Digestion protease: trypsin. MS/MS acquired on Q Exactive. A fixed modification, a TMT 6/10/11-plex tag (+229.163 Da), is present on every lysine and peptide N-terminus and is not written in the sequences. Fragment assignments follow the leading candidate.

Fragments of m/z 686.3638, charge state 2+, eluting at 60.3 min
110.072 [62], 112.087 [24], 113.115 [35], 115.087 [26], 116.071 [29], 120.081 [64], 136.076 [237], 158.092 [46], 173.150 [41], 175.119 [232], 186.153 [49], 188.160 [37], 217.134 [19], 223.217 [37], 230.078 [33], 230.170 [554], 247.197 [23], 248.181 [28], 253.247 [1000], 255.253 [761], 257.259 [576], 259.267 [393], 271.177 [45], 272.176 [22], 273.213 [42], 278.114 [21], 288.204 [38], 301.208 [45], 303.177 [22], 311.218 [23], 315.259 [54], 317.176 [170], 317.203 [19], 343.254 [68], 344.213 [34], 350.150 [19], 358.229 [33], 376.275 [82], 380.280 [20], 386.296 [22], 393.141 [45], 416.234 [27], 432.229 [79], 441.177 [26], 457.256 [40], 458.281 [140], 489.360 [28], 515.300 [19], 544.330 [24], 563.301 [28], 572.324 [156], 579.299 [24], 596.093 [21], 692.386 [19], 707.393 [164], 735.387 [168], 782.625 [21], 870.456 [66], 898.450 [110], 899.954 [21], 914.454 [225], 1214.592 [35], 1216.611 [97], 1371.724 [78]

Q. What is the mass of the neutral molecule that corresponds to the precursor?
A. 1370.713 Da, where the mass equals 2 times (m/z − 1.00728).

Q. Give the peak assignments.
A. {"175.119": "y1", "288.204": "y2", "914.454": "y6", "343.254": "b1", "458.281": "b2", "572.324": "b3", "735.387": "b4", "898.450": "b5", "158.092": "y1-NH3", "271.177": "y2-NH3", "457.256": "y3-NH3", "315.259": "a1", "544.330": "a3", "707.393": "a4", "870.456": "a5", "1371.724": "precursor", "393.141": "internal DNY", "441.177": "internal NYY", "112.087": "immonium R-NH3", "136.076": "immonium Y", "230.170": "cleaved tag"}

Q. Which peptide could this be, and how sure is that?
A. IDNYYWLR (prob. 90%)

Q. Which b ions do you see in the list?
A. b1, b2, b3, b4 and b5.

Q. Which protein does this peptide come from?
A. Prolyl endopeptidase (KIW84_066336, A0A9D5ABH3, Pisum sativum), residues 79 to 86.

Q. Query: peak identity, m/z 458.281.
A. The identity of the m/z 458.281 peak is b2: the first 2 residues (ID), charge 1+.

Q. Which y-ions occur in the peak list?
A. y1, y2 and y6.